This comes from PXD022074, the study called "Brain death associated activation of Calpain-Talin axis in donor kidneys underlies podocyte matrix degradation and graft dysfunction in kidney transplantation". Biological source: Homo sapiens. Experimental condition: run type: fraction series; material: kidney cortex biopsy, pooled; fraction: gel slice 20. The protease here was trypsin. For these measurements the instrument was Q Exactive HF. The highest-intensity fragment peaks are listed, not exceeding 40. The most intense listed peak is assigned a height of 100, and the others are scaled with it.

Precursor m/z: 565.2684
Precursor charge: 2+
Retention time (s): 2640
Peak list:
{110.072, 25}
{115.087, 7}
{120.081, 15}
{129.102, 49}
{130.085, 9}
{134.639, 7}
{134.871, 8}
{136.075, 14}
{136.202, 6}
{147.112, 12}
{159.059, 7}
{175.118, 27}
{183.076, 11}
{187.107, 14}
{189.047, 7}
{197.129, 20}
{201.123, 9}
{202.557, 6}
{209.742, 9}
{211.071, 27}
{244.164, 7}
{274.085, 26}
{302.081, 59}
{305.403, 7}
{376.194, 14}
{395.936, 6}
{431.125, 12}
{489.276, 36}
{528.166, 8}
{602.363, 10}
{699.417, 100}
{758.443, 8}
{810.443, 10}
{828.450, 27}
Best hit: [Delta:H(2)C(2)]-C[Carbamidomethyl]DEPILSNR
ID confidence: 90%
PTMs: an acetaldehyde adduct on the N-terminus and carbamidomethylation on C1
Theoretical neutral mass: 1128.5234 Da
Share of listed intensity explained: 56%
Cleavages seen: 6 of 8
Protein match: Phosphatidylethanolamine-binding protein 1 (PEBP1, P30086)
Species: Homo sapiens
Identified fragments: {"159.059": "a1+", "175.118": "y1+", "201.123": "int. LS", "274.085": "a2+", "302.081": "b2+", "376.194": "y3+", "431.125": "b3+", "489.276": "y4+", "528.166": "b4+", "602.363": "y5+", "699.417": "y6+", "810.443": "y7-H2O+", "828.450": "y7+"}